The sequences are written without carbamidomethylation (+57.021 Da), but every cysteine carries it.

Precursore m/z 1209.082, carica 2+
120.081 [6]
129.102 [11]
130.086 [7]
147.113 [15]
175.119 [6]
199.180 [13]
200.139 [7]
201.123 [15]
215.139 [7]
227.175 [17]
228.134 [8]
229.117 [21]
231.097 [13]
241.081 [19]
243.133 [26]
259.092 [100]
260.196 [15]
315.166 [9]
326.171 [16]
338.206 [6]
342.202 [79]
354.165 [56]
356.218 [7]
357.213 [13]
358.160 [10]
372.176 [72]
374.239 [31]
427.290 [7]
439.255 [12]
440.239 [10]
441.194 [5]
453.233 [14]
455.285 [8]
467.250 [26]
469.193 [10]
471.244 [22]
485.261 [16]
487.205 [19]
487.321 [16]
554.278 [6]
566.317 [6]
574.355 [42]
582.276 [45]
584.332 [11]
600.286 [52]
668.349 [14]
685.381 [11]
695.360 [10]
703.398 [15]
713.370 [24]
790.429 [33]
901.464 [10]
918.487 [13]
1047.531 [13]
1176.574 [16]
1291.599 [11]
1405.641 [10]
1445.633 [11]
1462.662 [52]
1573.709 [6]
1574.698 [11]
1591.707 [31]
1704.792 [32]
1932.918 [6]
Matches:
* EELLDILEGNDEEQSESLNLK - 0.99
PTMs: none
Theoretical neutral mass: 2416.1493 Da
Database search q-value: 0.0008
Neutral mass: 2416.149 Da
Residues the ladder does not order: none
Matched peaks: 129.10: y_1-18 | 130.09: y_1-17 | 147.11: y_1 | 199.18: internal-LL-28 | 200.14: internal-LN-28 | 201.12: internal-SL | 215.14: internal-EL-28 | 227.18: internal-LL | 228.13: internal-LN | 229.12: internal-LD | 231.10: a_2 | 241.08: b_2-18 | 243.13: internal-EL | 259.09: b_2 | 260.20: y_2 | 315.17: internal-SLN | 338.21: internal-ELL-18 | 342.20: internal-LLD | 354.17: b_3-18 | 356.22: internal-ELL | 357.21: y_3-17 | 372.18: b_3 | 374.24: y_3 | 455.29: internal-LLDI | 467.25: b_4-18 | 471.24: internal-ELLD | 485.26: b_4 | 487.32: y_4 | 574.36: y_5 | 582.28: b_5-18 | 600.29: b_5 | 685.38: y_6-18 | 695.36: b_6-18 | 703.40: y_6 | 713.37: b_6 | 790.43: y_7 | 901.46: y_8-17 | 918.49: y_8 | 1047.53: y_9 | 1176.57: y_10 | 1291.60: y_11 | 1405.64: y_12 | 1445.63: y_13-17 | 1462.66: y_13 | 1573.71: y_14-18 | 1591.71: y_14 | 1704.79: y_15

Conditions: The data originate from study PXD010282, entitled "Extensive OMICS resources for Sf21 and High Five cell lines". The study's record names Spodoptera frugiperda and Trichoplusia ni. Sample conditions: strain: Sf21; material: cells; extract: tryptic peptides, high pH reversed-phase prefractionated; method: MaxQuant Andromeda peak list, HCD FTMS. Enzyme used for proteolysis: trypsin. Fragments with a clear isotope pattern were recalculated as singly charged ions.